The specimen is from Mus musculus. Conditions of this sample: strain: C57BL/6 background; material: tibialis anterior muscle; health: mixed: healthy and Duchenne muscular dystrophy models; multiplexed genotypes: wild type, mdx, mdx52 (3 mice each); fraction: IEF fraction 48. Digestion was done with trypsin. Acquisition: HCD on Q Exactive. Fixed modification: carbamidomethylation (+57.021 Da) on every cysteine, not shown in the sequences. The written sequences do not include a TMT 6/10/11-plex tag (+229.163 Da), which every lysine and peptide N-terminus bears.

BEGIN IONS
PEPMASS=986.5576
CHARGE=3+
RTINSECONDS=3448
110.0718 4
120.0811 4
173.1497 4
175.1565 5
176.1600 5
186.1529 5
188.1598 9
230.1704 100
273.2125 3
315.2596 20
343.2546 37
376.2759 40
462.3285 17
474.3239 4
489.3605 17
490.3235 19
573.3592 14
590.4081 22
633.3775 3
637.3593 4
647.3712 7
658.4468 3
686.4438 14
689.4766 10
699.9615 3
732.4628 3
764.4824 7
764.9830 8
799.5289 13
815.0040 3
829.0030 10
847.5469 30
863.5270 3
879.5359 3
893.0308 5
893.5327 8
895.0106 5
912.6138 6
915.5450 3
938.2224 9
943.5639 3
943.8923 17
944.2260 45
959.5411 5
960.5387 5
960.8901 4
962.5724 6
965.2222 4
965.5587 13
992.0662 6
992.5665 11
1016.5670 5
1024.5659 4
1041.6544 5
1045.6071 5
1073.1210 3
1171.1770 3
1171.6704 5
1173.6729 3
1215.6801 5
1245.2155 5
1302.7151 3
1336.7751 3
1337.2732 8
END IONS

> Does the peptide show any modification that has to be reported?
Yes, list oxidation on M3 and oxidation on M12.

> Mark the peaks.
120.0811,Imm-F
230.1704,whole tag
315.2596,a1
343.2546,b1
376.2759,y1
462.3285,a2
489.3605,y2
490.3235,b2
573.3592,b3-CH4SO
590.4081,y3
637.3593,b3
686.4438,b4-CH4SO
689.4766,y4
799.5289,b5-CH4SO
847.5469,y6
863.5270,b5
912.6138,b6-CH4SO
962.5724,y7
965.2222,prec-CH4SO+++
1041.6544,b7-CH4SO
1045.6071,y8-CH4SO
1173.6729,y9-CH4SO
1302.7151,y10-CH4SO

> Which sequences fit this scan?
LFM[Oxidation]LLLEKEEQM[Oxidation]DGTVTLK, high, 98%

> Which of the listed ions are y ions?
y1, y2, y3, y4, y6 and y7.

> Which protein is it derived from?
DNA damage-binding protein 1 (Ddb1, Q3U1J4), residues 280 to 298.

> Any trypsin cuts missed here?
1, on the C-terminal side of K8.

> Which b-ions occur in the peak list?
b1, b2, b3 and b5.